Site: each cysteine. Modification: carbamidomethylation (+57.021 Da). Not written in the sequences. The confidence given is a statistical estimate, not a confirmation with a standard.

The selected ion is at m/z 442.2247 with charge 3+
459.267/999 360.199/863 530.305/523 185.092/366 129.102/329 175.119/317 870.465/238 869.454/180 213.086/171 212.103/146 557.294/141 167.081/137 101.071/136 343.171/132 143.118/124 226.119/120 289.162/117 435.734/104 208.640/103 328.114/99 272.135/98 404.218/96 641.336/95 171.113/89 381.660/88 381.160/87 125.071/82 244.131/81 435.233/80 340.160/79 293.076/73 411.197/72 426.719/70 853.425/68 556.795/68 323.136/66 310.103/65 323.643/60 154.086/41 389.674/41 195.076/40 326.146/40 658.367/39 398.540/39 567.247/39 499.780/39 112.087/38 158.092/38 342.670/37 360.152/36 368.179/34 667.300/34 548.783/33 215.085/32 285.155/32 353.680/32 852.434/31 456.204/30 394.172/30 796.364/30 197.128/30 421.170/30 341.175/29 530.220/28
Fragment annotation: [(101.07, "immonium Q"), (112.09, "immonium R-NH3"), (143.12, "int. AV-CO"), (158.09, "y1-NH3"), (171.11, "int. AV"), (175.12, "y1"), (185.09, "a2"), (195.08, "b2-H2O"), (212.10, "int. PN"), (213.09, "b2"), (244.13, "int. DK"), (272.14, "y2-NH3"), (285.16, "int. VAN"), (289.16, "y2"), (310.10, "b3-H2O"), (328.11, "b3"), (340.16, "int. PNQ"), (343.17, "y3-NH3"), (360.20, "y3"), (389.67, "b7-NH3 2+"), (411.20, "int. PNQA"), (426.72, "y8-NH3 2+"), (435.23, "y8 2+"), (456.20, "b4"), (459.27, "y4"), (530.31, "y5"), (556.80, "y10 2+"), (641.34, "y6-NH3"), (658.37, "y6"), (667.30, "b6"), (852.43, "y8-NH3"), (869.45, "y8")]
Leading candidate: DPDKPNQAVANR, 99%
Chemical formula: C54H89N19O20
Calculated mass: 1323.6531 Da
Mass error: -0.6 ppm
Intensity explained: 69%
Protein's organism: Amycolatopsis mediterranei
Neutral mass: 1323.652 Da

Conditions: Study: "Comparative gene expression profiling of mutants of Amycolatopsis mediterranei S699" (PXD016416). The origin of the sample is Amycolatopsis mediterranei S699. Experimental condition: material: cells. Proteolytic enzyme: trypsin. MS used: Q Exactive.